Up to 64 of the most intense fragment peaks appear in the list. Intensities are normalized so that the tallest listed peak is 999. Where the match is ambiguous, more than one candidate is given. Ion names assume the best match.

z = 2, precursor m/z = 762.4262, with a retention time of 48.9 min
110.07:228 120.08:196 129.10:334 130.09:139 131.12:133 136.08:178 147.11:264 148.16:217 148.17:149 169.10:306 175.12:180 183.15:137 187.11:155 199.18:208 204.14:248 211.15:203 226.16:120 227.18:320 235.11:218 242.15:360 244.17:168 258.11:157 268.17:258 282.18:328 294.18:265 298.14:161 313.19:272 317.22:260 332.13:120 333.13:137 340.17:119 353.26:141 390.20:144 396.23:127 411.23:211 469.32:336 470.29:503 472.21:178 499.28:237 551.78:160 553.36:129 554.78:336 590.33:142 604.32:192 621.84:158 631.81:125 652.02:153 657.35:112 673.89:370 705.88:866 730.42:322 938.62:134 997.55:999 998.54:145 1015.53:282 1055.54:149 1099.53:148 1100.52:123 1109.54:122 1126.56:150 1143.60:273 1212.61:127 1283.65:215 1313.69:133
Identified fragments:
ion	m/z
y1 +K	147.11
y2 +G	204.14
y3 +L	317.22
y5 +HV	553.36
y9	1015.53
y10 +Q	1143.60
y11++ +V	621.84
y12 +A	1313.69
y12++	657.35
y13++ +P	705.88
b2 +IP	211.15
b3 +A	282.18
b10++	554.78
b11++ +V	604.32
y1-H2O	129.10
y1-NH3	130.09
y2-NH3	187.11
y10-NH3	1126.56
y13-CH4SO++	673.89
a2	183.15
p-CH4SO++	730.42
internal PAV	268.17
internal PAVQ	396.23
Imm-H	110.07
First choice: IPAVQSM[Oxidation]VEHVLGK, probability 0.99
Calculated monoisotopic mass: 1522.8177 Da | Precursor error: +13.2 ppm | Matched intensity: 41% | Observed mass: 1522.838 Da | Order not shown by the fragments: S6-E9

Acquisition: Peptides were generated by digestion with trypsin. Which instrument and fragmentation? Orbitrap Fusion and HCD.